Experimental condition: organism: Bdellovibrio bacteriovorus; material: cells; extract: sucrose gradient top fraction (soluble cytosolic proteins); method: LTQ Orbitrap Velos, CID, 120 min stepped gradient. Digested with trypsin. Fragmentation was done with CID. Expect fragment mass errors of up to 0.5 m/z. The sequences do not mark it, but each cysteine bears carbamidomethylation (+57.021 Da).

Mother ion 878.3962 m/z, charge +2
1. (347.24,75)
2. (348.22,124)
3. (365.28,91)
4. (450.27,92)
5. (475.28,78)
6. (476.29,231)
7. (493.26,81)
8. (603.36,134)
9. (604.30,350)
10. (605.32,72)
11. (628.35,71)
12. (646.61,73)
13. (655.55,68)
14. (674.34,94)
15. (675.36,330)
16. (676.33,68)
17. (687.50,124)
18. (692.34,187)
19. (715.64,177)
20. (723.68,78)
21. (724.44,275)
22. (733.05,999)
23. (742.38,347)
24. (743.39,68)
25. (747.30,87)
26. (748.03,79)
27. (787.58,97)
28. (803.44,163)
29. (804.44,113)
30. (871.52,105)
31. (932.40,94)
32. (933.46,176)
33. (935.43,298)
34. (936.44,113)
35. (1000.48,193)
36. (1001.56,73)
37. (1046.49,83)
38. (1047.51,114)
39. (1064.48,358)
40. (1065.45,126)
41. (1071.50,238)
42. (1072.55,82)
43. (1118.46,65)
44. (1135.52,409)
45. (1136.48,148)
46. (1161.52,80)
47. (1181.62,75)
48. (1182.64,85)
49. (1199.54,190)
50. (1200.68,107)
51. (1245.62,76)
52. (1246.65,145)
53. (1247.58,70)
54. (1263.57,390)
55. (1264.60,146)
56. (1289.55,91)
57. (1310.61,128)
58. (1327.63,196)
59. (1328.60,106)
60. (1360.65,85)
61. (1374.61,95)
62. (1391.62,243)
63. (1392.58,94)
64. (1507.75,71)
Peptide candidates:
1) QVHQQAEENNQAM[+15.9949]GR | confident, 99%
Modifications: oxidation on M13 | Error: +1.4 ppm | Matched intensity: 57% | Protein match: Uncharacterized protein (B9G79_11455, A0A1Z3N9J8) | Taxon: Bdellovibrio bacteriovorus | Precursor neutral mass: 1754.778 Da | Order not shown by the fragments: Q1-H3, E8-Q11, A12-R15
Interpreted peaks: y10 1135.52; y11 1263.57; y9 1064.48; b5-NH3 604.30; b6-NH3 675.36; y8 935.43; y12 1391.62; b4-NH3 476.29; y6 or b6 692.34; b8-NH3 933.46; b7-H2O 803.44; y10 M+1 1136.48; y11 M+1 1264.60; b5-H2O 603.36; y9 M+1 1065.45; b3-NH3 348.22; y12-H2O(2+) 687.50; b9-NH3 1047.51; y8 M+1 936.44; y12-NH3 1374.61; b6-H2O or y6-H2O 674.34; b8-H2O 932.40; y12 M+1 1392.58; y4 450.27; b3 365.28; b11-NH3 1289.55; b12-NH3 1360.65; b9-H2O or y9-H2O 1046.49; b4 493.26; b10-NH3 1161.52; b4-H2O 475.28; y11-H2O 1245.62; b3-H2O 347.24; b5-NH3 M+1 605.32; b13-NH3 1507.75; b6-NH3 M+1 676.33; y10-NH3 1118.46